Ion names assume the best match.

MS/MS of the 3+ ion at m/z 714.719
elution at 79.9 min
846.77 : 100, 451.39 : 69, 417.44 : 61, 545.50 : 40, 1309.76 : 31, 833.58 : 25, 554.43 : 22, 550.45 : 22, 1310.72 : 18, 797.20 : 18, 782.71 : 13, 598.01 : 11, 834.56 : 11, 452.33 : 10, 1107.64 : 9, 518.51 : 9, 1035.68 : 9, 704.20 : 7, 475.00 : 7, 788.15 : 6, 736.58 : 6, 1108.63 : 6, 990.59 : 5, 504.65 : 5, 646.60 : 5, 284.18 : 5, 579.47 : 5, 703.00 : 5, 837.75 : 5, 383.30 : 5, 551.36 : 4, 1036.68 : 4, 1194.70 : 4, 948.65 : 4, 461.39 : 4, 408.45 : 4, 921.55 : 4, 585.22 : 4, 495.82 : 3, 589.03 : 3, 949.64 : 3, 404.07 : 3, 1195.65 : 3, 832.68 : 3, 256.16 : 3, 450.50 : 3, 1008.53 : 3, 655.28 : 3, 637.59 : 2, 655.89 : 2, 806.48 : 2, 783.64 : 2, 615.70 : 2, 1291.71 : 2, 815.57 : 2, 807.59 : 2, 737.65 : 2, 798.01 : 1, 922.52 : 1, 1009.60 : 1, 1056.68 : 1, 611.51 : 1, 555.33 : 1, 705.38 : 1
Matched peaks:
y(4)++: 417.44
y(1): 451.39
y(1) isotope: 452.33
y(5)++: 475.00
b(6)-H2O++: 495.82
y(6)++: 518.51
b(7)-H2O++: 545.50
y(2): 550.45
y(2) isotope: 551.36
b(7)++: 554.43
b(8)-H2O++: 589.03
b(8)++: 598.01
y(3): 736.58
y(3) isotope: 737.65
b(11)++ or y(11)-NH3++: 797.20
b(4): 806.48
y(4): 833.58
y(4) isotope: 834.56
b(12)++: 846.77
b(5): 921.55
b(5) isotope: 922.52
y(5): 948.65
b(6)-H2O: 990.59
b(6): 1008.53
b(6) isotope: 1009.60
y(6): 1035.68
y(6) isotope: 1036.68
b(7): 1107.64
b(7) isotope: 1108.63
b(8): 1194.70
b(8) isotope: 1195.65
b(9): 1309.76
b(9) isotope: 1310.72
Possible peptides:
1. [TMTpro]-VEC[Carbamidomethyl]LDSVSDPWVK[TMTpro] (prob. 99%)
Elemental formula: C83[13C]14H154N18[15N]4O29S; Bonds covered: 9 of 12; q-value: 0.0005; Protein match: ABC transporter substrate-binding protein (DEJ46_10695, A0A5P2B245); Species: Streptomyces venezuelae; Precursor neutral mass: 2141.135 Da

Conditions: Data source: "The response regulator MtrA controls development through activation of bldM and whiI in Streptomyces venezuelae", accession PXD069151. Species of origin: Streptomyces venezuelae. The peptides come from proteins digested with trypsin. Spectra were recorded on Orbitrap Eclipse using CID fragmentation. MS2 resolution: low (0.5 m/z tolerance).